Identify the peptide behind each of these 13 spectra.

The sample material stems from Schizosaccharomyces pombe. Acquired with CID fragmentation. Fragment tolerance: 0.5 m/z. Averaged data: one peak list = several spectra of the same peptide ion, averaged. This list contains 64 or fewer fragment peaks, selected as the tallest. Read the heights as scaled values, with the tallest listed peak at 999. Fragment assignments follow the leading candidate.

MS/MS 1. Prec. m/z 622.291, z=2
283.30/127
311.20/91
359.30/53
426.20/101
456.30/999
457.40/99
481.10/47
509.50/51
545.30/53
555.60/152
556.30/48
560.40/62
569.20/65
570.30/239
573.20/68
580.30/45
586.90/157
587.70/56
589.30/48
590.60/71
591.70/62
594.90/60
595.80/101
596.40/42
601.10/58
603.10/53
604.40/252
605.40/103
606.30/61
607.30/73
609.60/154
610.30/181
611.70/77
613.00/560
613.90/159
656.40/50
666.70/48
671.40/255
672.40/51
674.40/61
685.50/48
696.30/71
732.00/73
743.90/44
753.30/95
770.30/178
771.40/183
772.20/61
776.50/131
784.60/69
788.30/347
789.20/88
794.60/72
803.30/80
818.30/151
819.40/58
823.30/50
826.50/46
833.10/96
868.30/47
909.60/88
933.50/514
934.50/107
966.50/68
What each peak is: {"y(3) +PSR": 359.30, "y(4) +P": 456.30, "y(5) +N": 570.30, "y(6) +T": 671.40, "y(7) +F": 818.30, "y(8) +D": 933.50, "b(2) +YF": 311.20, "b(3) +D": 426.20, "b(4) +F": 573.20, "b(5) +T": 674.40, "b(6) +N": 788.30, "b(5)-H2O": 656.40, "b(6)-H2O": 770.30, "b(6)-NH3": 771.40, "b(7)-NH3": 868.30, "a(2)": 283.30, "a(4)": 545.30, "prec-H2O++": 613.00, "y(4) isotope": 457.40, "y(6) isotope": 672.40, "b(6) isotope": 789.20, "y(7) isotope": 819.40, "y(8) isotope": 934.50}
Peptide matches:
  YFDFTNPPSR (99%)
Protein match: Diphthine--ammonia ligase (mug71, Q9USQ7); Protein's organism: Schizosaccharomyces pombe

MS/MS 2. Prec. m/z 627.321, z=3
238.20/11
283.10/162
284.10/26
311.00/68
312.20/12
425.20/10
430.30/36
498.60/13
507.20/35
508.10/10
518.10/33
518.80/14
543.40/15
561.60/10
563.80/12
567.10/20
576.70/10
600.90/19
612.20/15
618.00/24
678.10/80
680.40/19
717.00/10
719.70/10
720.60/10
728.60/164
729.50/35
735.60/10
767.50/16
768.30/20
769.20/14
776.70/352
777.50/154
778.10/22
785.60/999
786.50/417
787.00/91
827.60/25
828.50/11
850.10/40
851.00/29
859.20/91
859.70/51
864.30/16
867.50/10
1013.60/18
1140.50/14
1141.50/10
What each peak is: {"y(4)": 430.30, "y(7) +FHL": 827.60, "y(8)++ +W": 507.20, "y(11)++ +NNL": 678.10, "y(12)++ +T": 728.60, "y(13)++ +N": 785.60, "y(14)++ +F": 859.20, "b(2) +YF": 311.00, "y(13)-H2O++": 776.70, "y(14)-H2O++": 850.10, "a(2)": 283.10, "y(7) isotope": 828.50}
Peptide matches:
  YFNTNNLWFHLPSVK (99%)
Protein match: Probable UTP--glucose-1-phosphate uridylyltransferase (fyu1, P78811); Protein's organism: Schizosaccharomyces pombe

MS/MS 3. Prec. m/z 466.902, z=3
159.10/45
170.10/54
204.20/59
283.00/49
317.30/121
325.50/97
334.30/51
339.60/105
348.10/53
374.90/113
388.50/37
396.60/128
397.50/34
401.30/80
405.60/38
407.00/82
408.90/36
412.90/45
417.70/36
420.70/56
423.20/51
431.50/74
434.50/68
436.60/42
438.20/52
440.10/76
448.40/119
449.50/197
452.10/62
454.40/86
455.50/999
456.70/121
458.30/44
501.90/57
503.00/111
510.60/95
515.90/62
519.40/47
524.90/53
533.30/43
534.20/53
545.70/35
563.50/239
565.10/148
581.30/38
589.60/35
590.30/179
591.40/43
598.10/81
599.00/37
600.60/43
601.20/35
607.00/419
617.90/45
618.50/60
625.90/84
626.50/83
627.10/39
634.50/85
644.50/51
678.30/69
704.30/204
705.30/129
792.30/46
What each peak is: {"y(2) +GK": 204.20, "y(3) +L": 317.30, "y(5) +SW": 590.30, "y(6) +N": 704.30, "y(10)++": 563.50, "y(11)++ +S": 607.00, "b(5)-NH3": 565.10, "b(10)++ or y(11)-H2O++": 598.10, "y(5) isotope": 591.40}
Peptide matches:
  WSGHNLNSWLGK (99%)
Protein match: Stress response protein ish1 (ish1, Q9Y7X6); Protein's organism: Schizosaccharomyces pombe

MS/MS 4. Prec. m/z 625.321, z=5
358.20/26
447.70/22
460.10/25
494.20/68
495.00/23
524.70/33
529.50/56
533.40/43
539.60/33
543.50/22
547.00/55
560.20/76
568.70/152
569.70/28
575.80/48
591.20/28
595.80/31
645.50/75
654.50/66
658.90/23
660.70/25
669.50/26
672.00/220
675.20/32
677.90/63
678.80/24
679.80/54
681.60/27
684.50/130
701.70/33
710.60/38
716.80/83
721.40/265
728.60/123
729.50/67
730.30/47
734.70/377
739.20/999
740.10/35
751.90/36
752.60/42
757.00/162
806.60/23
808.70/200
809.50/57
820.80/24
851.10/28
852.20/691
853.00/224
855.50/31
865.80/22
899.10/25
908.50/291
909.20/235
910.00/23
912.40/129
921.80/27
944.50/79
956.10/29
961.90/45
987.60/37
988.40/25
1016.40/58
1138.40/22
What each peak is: {"y(3) +PNK": 358.20, "y(6) +LLH": 721.40, "y(12)++": 728.60, "y(13)++ +C(+57.02)": 808.70, "y(14)++ +S": 852.20, "y(14)+++": 568.70, "y(15)++ +I": 908.50, "y(17)++ +SA": 987.60, "y(25)+++": 912.40, "b(14)++": 654.50, "y(11)++ or y(18)-H2O+++": 672.00}
Peptide matches:
  VAAFGYHAGFAGSAISC(+57.02)LVWAHQLLHPNK (99%)
Protein match: Saccharopine dehydrogenase [NAD(+), L-lysine-forming] (lys3, Q09694); Protein's organism: Schizosaccharomyces pombe

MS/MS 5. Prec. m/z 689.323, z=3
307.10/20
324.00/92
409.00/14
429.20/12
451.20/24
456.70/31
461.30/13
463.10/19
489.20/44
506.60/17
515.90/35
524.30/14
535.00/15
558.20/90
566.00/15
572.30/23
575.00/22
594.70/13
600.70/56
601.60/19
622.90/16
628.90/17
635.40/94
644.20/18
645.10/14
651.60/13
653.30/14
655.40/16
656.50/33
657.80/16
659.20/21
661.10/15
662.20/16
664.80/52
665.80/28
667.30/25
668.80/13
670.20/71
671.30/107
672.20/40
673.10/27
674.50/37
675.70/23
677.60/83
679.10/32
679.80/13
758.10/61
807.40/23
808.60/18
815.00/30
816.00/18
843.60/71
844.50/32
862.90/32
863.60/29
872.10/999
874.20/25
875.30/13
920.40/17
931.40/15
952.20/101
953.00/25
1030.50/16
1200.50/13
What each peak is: {"y(3) +YIR": 451.20, "y(8)++": 515.90, "y(9)++ +I": 572.30, "y(11)++ +QG": 664.80, "y(12)++ +W": 758.10, "y(13)++ +N": 815.00, "y(14)++ +G": 843.60, "y(15)++ +G": 872.10, "y(16)++ +C(+57.02)": 952.20, "y(16)+++": 635.40, "b(2) +YC(+57.02)": 324.00}
Peptide matches:
  YC(+57.02)GGNWQGIVDHLDYIR (99%)
Protein match: Alpha-amylase 4 (meu7, O42918); Protein's organism: Schizosaccharomyces pombe

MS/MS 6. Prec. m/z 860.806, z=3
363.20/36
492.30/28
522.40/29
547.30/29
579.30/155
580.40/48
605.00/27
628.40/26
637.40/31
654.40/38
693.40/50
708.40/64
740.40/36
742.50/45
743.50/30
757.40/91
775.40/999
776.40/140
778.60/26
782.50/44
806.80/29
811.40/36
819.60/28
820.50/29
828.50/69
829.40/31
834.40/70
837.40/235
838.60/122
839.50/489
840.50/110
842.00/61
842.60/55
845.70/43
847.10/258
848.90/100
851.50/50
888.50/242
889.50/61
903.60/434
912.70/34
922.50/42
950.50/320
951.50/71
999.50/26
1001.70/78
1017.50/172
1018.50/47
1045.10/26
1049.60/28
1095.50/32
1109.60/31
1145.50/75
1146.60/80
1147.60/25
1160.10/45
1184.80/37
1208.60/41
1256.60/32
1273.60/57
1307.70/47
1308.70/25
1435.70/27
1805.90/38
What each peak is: {"y(3) +TSR": 363.20, "y(4) +E": 492.30, "y(5) +S": 579.30, "y(7) +PV": 775.40, "y(8) +I": 888.50, "y(9) +E": 1017.50, "y(10) +Q": 1145.50, "y(11) +Q": 1273.60, "y(11)++": 637.40, "y(17)++": 912.70, "y(22)++": 1184.80, "b(5)": 547.30, "b(7) +PL": 757.40, "b(11)": 1095.50, "b(12) +L": 1208.60, "b(12)++": 605.00, "b(13) +V": 1307.70, "b(13)++": 654.40, "b(14) +Q": 1435.70, "b(15)++ +Q": 782.50, "b(16)++ +E": 847.10, "b(17) +I": 1805.90, "b(17)++": 903.60, "b(19)++ +PV": 1001.70, "b(20)++ +S": 1045.10, "b(21)++ +E": 1109.60, "b(22)++ +T": 1160.10, "y(9)-H2O": 999.50, "y(11)-NH3": 1256.60, "b(7)-NH3": 740.40, "b(8)-NH3": 839.50, "a(8)": 828.50, "y(5) isotope": 580.40, "y(7) isotope": 776.40, "b(8)-NH3 isotope": 840.50, "y(8) isotope": 889.50, "y(9) isotope": 1018.50, "b(13) isotope": 1308.70}
Peptide matches:
  VLGYNPLVPAALVQQEIPVSETSR (99%)
Protein match: Phospho-2-dehydro-3-deoxyheptonate aldolase, tyrosine-inhibited (aro4, Q9UT09); Protein's organism: Schizosaccharomyces pombe

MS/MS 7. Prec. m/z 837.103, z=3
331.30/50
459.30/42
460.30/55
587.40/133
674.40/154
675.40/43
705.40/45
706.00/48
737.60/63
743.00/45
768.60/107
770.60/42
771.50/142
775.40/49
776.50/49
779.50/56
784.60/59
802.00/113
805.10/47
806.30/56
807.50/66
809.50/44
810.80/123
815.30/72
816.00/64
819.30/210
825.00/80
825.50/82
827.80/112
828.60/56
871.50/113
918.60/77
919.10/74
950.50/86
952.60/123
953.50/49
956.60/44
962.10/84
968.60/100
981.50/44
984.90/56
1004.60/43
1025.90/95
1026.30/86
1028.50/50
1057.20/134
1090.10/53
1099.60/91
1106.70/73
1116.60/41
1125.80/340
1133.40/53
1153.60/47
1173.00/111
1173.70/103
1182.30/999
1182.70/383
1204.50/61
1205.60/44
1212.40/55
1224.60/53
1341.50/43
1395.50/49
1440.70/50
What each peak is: {"y(3) +AIK": 331.30, "y(4) +Q": 459.30, "y(6) +GA": 587.40, "y(7) +S": 674.40, "y(9) +DY": 952.60, "y(10) +F": 1099.60, "y(14)++": 743.00, "y(15)++ +G": 771.50, "y(17)++ +SI": 871.50, "y(19)++ +GL": 956.60, "y(21)++ +SG": 1028.50, "y(22)++ +G": 1057.20, "y(23)++ +V": 1106.70, "b(9)": 768.60, "b(11) +SI": 968.60, "b(13) +GQ": 1153.60, "b(14) +A": 1224.60, "b(16)++ +GE": 706.00, "b(17)++ +F": 779.50, "b(19)++ +DY": 918.60, "b(20)++ +S": 962.10, "b(22)++ +GA": 1025.90, "b(23)++ +Q": 1090.10, "b(24)++ +A": 1125.80, "b(25)++ +I": 1182.30, "b(17)-H2O++": 770.60, "b(21)-H2O++": 981.50, "b(24)-H2O++": 1116.60, "y(16)++ or b(18)-H2O++": 827.80, "y(7) isotope": 675.40, "y(9) isotope": 953.50}
Peptide matches:
  VVVVGSGGLSIGQAGEFDYSGAQAIK (99%)
Protein match: Carbamoyl phosphate synthase arginine-specific large chain, mitochondrial (arg4, O94313); Protein's organism: Schizosaccharomyces pombe

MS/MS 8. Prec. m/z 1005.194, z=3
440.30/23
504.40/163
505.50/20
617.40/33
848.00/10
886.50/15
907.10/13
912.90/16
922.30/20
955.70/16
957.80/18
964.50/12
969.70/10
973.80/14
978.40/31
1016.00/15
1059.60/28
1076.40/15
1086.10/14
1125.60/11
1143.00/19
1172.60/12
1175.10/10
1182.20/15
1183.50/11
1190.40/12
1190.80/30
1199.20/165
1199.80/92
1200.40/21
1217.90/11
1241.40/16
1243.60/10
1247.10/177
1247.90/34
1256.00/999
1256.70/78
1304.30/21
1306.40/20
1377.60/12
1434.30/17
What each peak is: {"y(4)": 504.40, "y(5) +L": 617.40, "y(9)": 1059.60, "b(18)++": 978.40, "b(22)++": 1199.20, "b(23)++ +L": 1256.00, "b(24)++ +P": 1304.30, "b(23)-H2O++ or b(23)-NH3++": 1247.10, "y(4) isotope": 505.50}
Peptide matches:
  VVNSQLELHNSAYSLDAISQNLLPM(+15.99)LK (90%)
Protein match: Uncharacterized helicase C694.02 (SPAC694.02, Q9P7T8); Protein's organism: Schizosaccharomyces pombe

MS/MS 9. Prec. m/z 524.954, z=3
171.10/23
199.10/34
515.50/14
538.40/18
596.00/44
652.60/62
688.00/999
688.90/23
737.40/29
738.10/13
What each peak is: {"y(11)++": 596.00, "y(12)++ +I": 652.60, "y(13)++ +A": 688.00, "y(14)++ +V": 737.40, "b(2) +VV": 199.10, "a(2)": 171.10}
Peptide matches:
  VVAIDTGDDKAELVK (90%)
Protein match: Alcohol dehydrogenase (adh1, P00332); Protein's organism: Schizosaccharomyces pombe

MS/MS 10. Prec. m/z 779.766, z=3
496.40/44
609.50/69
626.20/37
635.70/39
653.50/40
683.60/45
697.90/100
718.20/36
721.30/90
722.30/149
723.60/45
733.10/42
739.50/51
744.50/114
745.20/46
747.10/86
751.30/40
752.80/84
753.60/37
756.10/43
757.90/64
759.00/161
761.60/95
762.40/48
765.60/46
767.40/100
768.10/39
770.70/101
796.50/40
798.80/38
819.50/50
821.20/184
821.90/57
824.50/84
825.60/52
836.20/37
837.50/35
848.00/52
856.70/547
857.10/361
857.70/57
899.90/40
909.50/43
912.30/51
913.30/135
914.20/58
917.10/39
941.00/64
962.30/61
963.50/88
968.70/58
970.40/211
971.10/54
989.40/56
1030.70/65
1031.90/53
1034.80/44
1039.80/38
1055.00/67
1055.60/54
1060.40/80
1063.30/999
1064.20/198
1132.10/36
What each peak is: {"y(7)": 796.50, "y(8) +L": 909.50, "y(13)++": 721.30, "y(15)++ +AE": 821.20, "y(16)++ +A": 856.70, "y(17)++ +I": 913.30, "y(18)++ +N": 970.40, "y(20)++ +GE": 1063.30, "y(21)+++ +L": 747.10, "y(9)-NH3": 963.50}
Peptide matches:
  VLGENIAAESLM(+15.99)LALLSNVVHK (99%)
Protein match: UPF0616 protein C1687.04 (SPAC1687.04, O94450); Protein's organism: Schizosaccharomyces pombe

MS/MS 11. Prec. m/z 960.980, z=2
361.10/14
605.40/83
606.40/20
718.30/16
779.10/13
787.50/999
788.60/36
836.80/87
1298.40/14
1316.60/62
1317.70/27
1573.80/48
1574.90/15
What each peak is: {"y(3) +VSR": 361.10, "y(5) +PF": 605.40, "y(6) +L": 718.30, "y(14)": 1573.80, "y(14)++": 787.50, "y(15)++ +V": 836.80, "b(12)": 1316.60, "y(5) isotope": 606.40, "b(12) isotope": 1317.70, "y(14) isotope": 1574.90}
Peptide matches:
  TFVPPSGDC(+57.02)ELLPFVSR (90%)
Protein match: Large ribosomal subunit protein mL41 (mrpl27, Q5WRL1); Protein's organism: Schizosaccharomyces pombe

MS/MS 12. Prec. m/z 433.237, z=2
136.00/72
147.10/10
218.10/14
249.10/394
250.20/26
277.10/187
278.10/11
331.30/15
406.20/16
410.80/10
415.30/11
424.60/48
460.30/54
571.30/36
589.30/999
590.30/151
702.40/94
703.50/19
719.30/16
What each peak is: {"y(1) +K": 147.10, "y(2) +A": 218.10, "y(3) +L": 331.30, "y(4) +E": 460.30, "y(5) +E": 589.30, "y(6) +L": 702.40, "b(2) +YL": 277.10, "b(3) +E": 406.20, "b(6) +ELA": 719.30, "y(5)-H2O": 571.30, "a(2)": 249.10, "y(5) isotope": 590.30, "y(6) isotope": 703.50}
Peptide matches:
  YLEELAK (99%)

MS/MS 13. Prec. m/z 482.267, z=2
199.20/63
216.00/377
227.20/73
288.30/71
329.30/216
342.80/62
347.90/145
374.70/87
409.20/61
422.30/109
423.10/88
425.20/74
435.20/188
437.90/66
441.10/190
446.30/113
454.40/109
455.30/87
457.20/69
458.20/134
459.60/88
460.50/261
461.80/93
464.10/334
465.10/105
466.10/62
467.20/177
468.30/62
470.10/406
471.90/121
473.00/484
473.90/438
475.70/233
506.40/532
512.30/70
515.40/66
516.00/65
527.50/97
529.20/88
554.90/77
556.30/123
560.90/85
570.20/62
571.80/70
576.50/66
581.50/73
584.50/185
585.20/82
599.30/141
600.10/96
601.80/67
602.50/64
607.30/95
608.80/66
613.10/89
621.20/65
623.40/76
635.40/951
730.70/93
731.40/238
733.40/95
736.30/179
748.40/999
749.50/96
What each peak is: {"y(2) +LR": 288.30, "y(3) +F": 435.20, "y(4) +A": 506.40, "y(5) +E": 635.40, "y(6) +I": 748.40, "y(6)++": 374.70, "b(2) +TN": 216.00, "b(3) +I": 329.30, "b(4) +E": 458.20, "b(5) +A": 529.20, "y(6)-NH3": 731.40, "b(2)-NH3": 199.20, "b(4)-NH3": 441.10, "b(5)-NH3": 512.30, "prec-H2O++": 473.00, "y(6) isotope": 749.50}
Peptide matches:
  TNIEAFLR (99%)
Protein match: Spindle assembly checkpoint component mad1 (mad1, P87169); Protein's organism: Schizosaccharomyces pombe